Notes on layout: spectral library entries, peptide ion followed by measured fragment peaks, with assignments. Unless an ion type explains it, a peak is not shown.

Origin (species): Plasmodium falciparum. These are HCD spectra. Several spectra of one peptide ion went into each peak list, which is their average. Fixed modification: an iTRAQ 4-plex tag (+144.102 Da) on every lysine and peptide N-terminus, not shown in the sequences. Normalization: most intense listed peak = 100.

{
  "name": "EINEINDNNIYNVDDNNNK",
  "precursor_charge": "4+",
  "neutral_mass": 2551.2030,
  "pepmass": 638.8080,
  "ms2": [[102.06,16,"Imm-E"],[136.08,77,"Imm-Y"],[145.11,20,"whole tag"],[200.14,16,"internal-IN-CO"],[202.08,12,"internal-ND-CO"],[228.14,19,"internal-IN"],[229.09,25,"internal-NN"],[230.08,24,"internal-ND"],[274.15,17,"b1"],[278.12,26,"internal-YN"],[291.22,82,"y1"],[344.12,12,"internal-NDN"],[387.24,17,"b2"],[388.23,14,"y2-NH3"],[405.26,46,"y2"],[458.16,8,"internal-NDNN"],[502.28,17,"y3-NH3"],[519.30,22,"y3"],[602.33,14,"a4"],[630.33,100,"b4"],[633.35,17,"y4"],[731.35,10,"y5-NH3"],[743.41,31,"b5"],[748.38,14,"y5"],[846.37,17,"y6-NH3"],[857.46,10,"b6"],[863.40,26,"y6"],[972.48,9,"b7"]]
}
Assignment confidence: 0.99

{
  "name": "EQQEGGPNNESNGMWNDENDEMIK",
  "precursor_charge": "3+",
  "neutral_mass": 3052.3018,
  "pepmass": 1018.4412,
  "ms2": [[144.08,6,"internal-NG-CO"],[145.11,17,"whole tag"],[159.09,38,"Imm-W"],[172.07,22,"internal-NG"],[184.07,8,"internal-SN-H2O"],[202.08,7,"internal-SN"],[212.10,11,"internal-PN"],[216.10,5,"internal-NE-CO"],[226.08,5,"internal-NE-H2O"],[229.09,11,"internal-NN"],[230.08,8,"internal-ND"],[244.09,6,"internal-NE"],[245.08,6,"internal-DE"],[246.16,6,"a1"],[259.11,9,"internal-SNG"],[274.15,15,"b1"],[291.22,100,"y1"],[326.15,6,"internal-PNN"],[341.11,5,"internal-NDE-H2O"],[359.12,9,"internal-NDE"],[402.21,19,"b2"],[404.30,40,"y2"],[502.28,9,"a3"],[530.27,30,"b3"],[535.34,24,"y3"],[631.32,7,"a4"],[646.38,12,"y4-H2O"],[659.32,39,"b4"],[664.39,21,"y4"],[716.34,24,"b5"],[755.35,8,"b6-H2O"],[756.34,5,"b6-NH3"],[773.36,39,"b6"],[779.41,9,"y5"],[893.46,10,"y6"],[984.45,11,"b8"],[1022.50,9,"y7"],[1098.50,6,"b9"],[1137.53,8,"y8"],[1227.54,5,"b10"],[1251.57,11,"y9"],[1437.65,6,"y10"]]
}
Assignment confidence: 0.99

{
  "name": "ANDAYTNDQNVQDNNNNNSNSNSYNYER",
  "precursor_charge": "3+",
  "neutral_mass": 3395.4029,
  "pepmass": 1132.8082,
  "ms2": [[136.08,10,"Imm-Y"],[145.11,4,"whole tag"],[158.09,3,"y1-NH3"],[175.12,13,"y1"],[184.07,4,"internal-NS-H2O"],[188.15,5,"a1"],[198.09,3,"internal-TN-H2O"],[202.08,3,"internal-NS"],[216.10,3,"internal-TN"],[287.13,4,"y2-NH3"],[304.16,12,"y2"],[330.19,6,"b2"],[358.14,4,"internal-NDQ"],[445.22,100,"b3"],[467.22,39,"y3"],[516.25,92,"b4"],[564.24,8,"y4-NH3"],[581.27,60,"y4"],[651.32,21,"a5"],[662.29,3,"b5-NH3"],[679.32,71,"b5"],[744.33,24,"y5"],[762.35,20,"b6-H2O"],[780.37,11,"b6"],[831.36,30,"y6"],[894.41,9,"b7"],[928.38,4,"y7-NH3"],[945.41,12,"y7"],[1009.43,10,"b8"],[1032.44,9,"y8"]]
}
Assignment confidence: 0.99